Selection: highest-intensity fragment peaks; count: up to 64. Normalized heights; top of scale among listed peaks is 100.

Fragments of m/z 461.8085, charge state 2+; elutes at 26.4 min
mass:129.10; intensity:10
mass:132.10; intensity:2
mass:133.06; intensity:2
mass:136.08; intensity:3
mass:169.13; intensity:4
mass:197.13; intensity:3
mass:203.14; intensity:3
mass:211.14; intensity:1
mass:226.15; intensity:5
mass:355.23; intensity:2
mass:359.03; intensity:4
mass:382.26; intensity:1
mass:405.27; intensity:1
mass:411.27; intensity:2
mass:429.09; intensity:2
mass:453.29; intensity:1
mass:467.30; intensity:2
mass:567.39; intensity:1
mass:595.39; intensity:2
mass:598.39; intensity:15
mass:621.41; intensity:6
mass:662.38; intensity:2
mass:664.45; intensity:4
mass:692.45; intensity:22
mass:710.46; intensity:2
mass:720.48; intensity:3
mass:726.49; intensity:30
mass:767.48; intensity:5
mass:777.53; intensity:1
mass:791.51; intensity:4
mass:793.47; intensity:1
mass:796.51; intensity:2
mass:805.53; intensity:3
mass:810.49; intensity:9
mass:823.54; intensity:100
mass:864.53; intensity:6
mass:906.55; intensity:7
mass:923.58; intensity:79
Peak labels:
132.10 → y1
169.13 → a2
197.13 → b2
203.14 → y2
211.14 → int. PL
226.15 → int. PK
355.23 → y7-NH3²⁺
411.27 → int. PKGK
598.39 → y6
621.41 → int. PKGKPL
720.48 → b7
726.49 → y7
791.51 → b8
823.54 → y8
ID: VPKGKPLAL
Conf.: very high, 99%
PTMs: none | Calculated mass: 921.6011 Da | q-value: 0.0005 | Neutral mass: 921.602 Da | Stretches of unproven order: G4-L7

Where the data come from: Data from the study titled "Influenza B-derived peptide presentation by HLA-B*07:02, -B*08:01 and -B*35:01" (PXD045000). Sample: Homo sapiens. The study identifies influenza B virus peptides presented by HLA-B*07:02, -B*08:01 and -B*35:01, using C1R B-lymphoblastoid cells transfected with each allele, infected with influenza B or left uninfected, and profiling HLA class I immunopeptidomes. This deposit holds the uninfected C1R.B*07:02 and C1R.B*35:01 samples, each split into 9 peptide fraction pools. Protease: none. The peptides were measured on Q Exactive.